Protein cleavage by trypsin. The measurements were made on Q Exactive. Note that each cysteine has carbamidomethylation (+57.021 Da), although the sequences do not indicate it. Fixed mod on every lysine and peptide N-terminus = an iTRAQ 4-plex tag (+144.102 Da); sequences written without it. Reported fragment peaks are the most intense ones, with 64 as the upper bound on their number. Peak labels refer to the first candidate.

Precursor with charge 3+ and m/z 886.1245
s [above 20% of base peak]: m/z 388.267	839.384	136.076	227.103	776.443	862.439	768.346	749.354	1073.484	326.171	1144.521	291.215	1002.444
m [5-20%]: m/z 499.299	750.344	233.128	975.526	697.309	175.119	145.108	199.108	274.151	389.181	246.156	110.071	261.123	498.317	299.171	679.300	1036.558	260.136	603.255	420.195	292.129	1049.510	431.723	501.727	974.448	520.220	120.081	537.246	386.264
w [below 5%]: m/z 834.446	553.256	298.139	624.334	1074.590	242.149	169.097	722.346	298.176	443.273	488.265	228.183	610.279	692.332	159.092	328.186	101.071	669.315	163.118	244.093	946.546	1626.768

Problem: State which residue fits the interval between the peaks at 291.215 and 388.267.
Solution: The observed gap, 97.052, agrees with the residue mass of proline (P), 97.053.

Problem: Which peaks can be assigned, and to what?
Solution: 291.215 y1 +K | 388.267 y2 +P | 776.443 y5 +PYQ | 946.546 y7 +GI | 246.156 b1 +T | 553.256 b3 +FC | 610.279 b4 +G | 697.309 b5 +S | 768.346 b6 +A | 839.384 b7 +A | 1002.444 b8 +Y | 1073.484 b9 +A | 1144.521 b10 +A | 498.317 y3-H2O | 499.299 y3-NH3 | 679.300 b5-H2O | 669.315 a5 | 974.448 a8 | 169.097 int. AP | 199.108 int. PE-CO | 227.103 int. PE | 233.128 int. PY-CO | 242.149 int. LQ | 261.123 int. PY | 292.129 int. YQ | 298.139 int. APE | 299.171 int. LQG | 326.171 int. PEV | 389.181 int. PYQ | 624.334 int. PEVLQG | 101.071 immonium Q | 120.081 immonium F | 136.076 immonium Y | 145.108 whole tag

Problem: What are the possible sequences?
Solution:
* TFCGSAAYAAPEVLQGIPYQPK 0.99